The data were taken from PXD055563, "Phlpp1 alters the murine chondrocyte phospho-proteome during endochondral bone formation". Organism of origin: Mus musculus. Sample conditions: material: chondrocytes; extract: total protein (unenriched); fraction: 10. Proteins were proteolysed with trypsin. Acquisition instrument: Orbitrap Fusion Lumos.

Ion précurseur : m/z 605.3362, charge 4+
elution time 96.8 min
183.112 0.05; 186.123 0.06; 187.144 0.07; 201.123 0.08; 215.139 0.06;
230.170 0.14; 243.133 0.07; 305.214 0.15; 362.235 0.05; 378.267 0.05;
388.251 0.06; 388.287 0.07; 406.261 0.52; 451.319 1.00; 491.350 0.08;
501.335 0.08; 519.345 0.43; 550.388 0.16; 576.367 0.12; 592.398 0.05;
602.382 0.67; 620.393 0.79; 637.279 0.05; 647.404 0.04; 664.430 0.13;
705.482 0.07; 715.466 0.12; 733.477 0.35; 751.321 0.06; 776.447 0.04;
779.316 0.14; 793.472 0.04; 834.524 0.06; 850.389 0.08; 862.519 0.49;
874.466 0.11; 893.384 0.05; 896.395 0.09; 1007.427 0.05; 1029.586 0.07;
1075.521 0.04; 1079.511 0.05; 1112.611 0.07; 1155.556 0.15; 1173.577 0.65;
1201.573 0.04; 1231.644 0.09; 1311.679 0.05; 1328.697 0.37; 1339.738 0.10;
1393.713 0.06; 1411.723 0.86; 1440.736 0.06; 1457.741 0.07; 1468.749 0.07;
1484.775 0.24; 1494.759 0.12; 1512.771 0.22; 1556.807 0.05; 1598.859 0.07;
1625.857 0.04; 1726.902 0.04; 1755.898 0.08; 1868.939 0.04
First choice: (tmtpro)-TITLEVEPSDTIENVK(tmtpro) and a sodium ion in place of a proton (+21.982 Da), position not fixed by the fragments (prob. 90%)
Measured neutral mass: 2417.316 Da
Explained peaks: int(IT-CO) 187.144 | int(IT) 215.139 | int(LE) 243.133 | whole tag 305.214 | a(1)+ 378.267 | b(1)+ 406.261 | y(1)+ 451.319 | a(2)+ 491.350 | b(2)-H2O+ 501.335 | b(2)+ 519.345 | y(2)+ 550.388 | a(3)+ 592.398 | b(3)-H2O+ 602.382 | b(3)+ 620.393 | y(3)-NH3+ 647.404 | y(3)+ 664.430 | a(4)+ 705.482 | b(4)-H2O+ 715.466 | b(4)+ 733.477 | y(4)-NH3+ 776.447 | y(4)+ 793.472 | a(5)+ 834.524 | b(5)+ 862.519 | y(8)+ 1231.644 | y(9)-NH3+ 1311.679 | y(9)+ 1328.697 | b(10)-H2O+ 1393.713 | b(10)+ 1411.723 | y(10)+ 1457.741 | a(11)+ 1484.775 | b(11)-H2O+ 1494.759 | b(11)+ 1512.771 | y(11)+ 1556.807 | b(12)+ 1625.857 | b(14)+ 1868.939